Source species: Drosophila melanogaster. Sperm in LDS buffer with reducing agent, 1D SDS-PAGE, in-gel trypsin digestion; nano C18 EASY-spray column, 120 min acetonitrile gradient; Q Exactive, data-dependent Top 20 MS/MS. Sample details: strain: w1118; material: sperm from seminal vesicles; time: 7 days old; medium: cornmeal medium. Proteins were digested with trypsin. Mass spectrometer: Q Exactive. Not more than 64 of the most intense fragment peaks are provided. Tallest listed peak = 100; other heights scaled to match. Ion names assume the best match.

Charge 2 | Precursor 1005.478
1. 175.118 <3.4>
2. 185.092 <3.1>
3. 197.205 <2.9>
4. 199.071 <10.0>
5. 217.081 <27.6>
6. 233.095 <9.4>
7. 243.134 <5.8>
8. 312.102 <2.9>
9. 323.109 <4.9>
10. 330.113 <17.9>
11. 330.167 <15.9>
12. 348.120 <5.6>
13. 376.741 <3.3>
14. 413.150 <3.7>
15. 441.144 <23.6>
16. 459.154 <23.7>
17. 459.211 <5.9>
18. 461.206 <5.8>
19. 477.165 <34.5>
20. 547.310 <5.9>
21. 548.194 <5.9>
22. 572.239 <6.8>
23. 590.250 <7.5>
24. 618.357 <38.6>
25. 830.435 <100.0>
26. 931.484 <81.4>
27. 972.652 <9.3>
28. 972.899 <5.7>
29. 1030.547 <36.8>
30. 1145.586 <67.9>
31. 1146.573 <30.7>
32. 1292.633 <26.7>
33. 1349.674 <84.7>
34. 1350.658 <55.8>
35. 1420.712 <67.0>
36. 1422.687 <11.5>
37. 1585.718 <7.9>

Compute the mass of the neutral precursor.
The expression (m/z − 1.00728) × 2 evaluates to 2008.941 Da.

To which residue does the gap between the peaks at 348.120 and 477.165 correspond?
The match is glutamate (E): gap 129.045, residue mass 129.043.

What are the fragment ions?
175.118  y1 +R
547.310  y5
618.357  y6 +A
830.435  y8 +PD
931.484  y9 +T
1030.547  y10 +V
1145.586  y11 +D
1292.633  y12 +F
1349.674  y13 +G
1420.712  y14 +A
348.120  b3 +EMS
477.165  b4 +E
590.250  b5 +I
330.113  b3-H2O
459.154  b4-H2O
572.239  b5-H2O
233.095  a2
199.071  int SE-H2O
217.081  int SE
243.134  int EI
330.167  int SEI
461.206  int MSEI

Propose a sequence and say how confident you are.
- EMSEIAGFDVTPDAGTTLR	0.98

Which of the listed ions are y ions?
y1, y5, y6, y8, y9, y10, y11, y12, y13 and y14.

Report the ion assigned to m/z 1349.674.
m/z 1349.674: y13, the last 13 residues (GFDVTPDAGTTLR), charge 1+.